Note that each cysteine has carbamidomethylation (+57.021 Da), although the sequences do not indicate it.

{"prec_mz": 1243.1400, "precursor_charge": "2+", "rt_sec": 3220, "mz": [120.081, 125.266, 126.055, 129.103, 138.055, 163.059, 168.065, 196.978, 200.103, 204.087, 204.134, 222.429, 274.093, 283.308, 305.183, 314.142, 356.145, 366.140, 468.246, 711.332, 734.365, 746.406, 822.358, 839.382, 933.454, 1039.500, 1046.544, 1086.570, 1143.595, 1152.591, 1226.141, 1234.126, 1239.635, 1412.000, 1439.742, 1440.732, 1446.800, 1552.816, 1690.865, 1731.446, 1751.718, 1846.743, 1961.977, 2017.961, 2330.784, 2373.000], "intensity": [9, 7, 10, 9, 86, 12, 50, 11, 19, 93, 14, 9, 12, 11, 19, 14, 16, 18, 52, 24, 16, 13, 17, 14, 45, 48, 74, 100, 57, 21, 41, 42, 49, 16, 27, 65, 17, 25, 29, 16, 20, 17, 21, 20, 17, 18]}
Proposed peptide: AQNPLGSQHISLSLSLQNEYTGK
Match confidence: near certain, 99%
PTMs: none | Theoretical neutral mass: 2484.2609 Da | Precursor mass error: +1.8 ppm | Matched intensity: 52% | Cleavages seen: 13 of 22 | Measured neutral mass: 2484.265 Da | Residues whose order the peaks leave open: A1-Q2, P4-L5, G6-H9, S11-L12, S15-L16, N18-E19, G22-K23
Matched peaks: 129.103 y_1-H2O, 200.103 b_2, 204.134 y_2, 305.183 y_3, 314.142 b_3, 468.246 y_4, 711.332 y_6, 822.358 y_7-NH3, 839.382 y_7, 933.454 b_9, 1039.500 y_9, 1046.544 b_10, 1086.570 y_20²⁺, 1143.595 y_21²⁺, 1152.591 y_10, 1234.126 p-H2O²⁺, 1239.635 y_11, 1439.742 y_13, 1552.816 y_14, 1961.977 y_18

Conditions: Derived from Homo sapiens. Protease: trypsin. Fragmentation by HCD.